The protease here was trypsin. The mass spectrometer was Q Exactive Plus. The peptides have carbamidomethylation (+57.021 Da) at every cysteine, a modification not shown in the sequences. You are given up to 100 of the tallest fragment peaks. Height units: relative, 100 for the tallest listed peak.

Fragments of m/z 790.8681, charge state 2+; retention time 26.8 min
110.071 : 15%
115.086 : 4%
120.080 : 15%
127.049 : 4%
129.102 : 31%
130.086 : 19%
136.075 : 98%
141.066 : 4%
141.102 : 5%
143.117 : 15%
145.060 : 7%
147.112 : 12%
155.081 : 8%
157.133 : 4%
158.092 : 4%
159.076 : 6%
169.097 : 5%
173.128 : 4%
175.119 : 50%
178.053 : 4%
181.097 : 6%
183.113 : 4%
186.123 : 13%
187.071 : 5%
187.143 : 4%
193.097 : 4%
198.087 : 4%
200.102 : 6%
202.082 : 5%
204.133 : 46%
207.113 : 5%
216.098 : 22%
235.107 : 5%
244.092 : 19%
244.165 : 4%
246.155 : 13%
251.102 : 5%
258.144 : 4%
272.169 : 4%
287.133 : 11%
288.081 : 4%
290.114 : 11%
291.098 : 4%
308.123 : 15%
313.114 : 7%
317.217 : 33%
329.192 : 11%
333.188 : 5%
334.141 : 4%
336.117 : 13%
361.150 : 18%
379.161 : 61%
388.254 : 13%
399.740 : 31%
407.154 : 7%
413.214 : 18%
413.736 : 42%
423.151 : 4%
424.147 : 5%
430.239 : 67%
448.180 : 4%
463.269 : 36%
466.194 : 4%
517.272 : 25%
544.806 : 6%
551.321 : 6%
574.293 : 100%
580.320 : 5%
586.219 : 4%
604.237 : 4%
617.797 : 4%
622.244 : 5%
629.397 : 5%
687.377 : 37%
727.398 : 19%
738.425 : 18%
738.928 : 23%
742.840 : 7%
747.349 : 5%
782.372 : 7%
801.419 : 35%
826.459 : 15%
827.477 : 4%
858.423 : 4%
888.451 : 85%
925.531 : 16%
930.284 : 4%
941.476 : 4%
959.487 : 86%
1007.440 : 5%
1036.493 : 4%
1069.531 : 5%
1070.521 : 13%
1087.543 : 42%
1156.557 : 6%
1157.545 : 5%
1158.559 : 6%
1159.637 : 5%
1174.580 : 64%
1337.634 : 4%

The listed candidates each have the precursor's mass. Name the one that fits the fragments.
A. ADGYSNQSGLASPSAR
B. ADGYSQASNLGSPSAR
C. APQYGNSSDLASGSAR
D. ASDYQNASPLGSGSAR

Answer: B
How many b and y ions match? 11 for A, 18 for B, 4 for C and 4 for D.

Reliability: 99%
Ion assignments: int GS-H2O = 127.049, imm Y = 136.075, int GS = 145.060, y1-NH3 = 158.092, a2 = 159.076, y1 = 175.119, b2 = 187.071, int QA = 200.102, int SN = 202.082, a3 = 216.098, b3 = 244.092, y2 = 246.155, int YS = 251.102, int LGS = 258.144, int SQA = 287.133, int GYS-H2O = 290.114, int GYS = 308.123, y3 = 333.188, int DGY = 336.117, a4 = 379.161, b4 = 407.154, y4-NH3 = 413.214, int DGYS = 423.151, y4 = 430.239, y5 = 517.272, y6 = 574.293, b6-H2O = 604.237, b6 = 622.244, y7 = 687.377, y8 = 801.419, y9 = 888.451, y10-H2O = 941.476, y10 = 959.487, b10 = 1007.440, y11-H2O = 1069.531, y11-NH3 = 1070.521, y11 = 1087.543, y12-H2O = 1156.557, y12-NH3 = 1157.545, y12 = 1174.580, y13 = 1337.634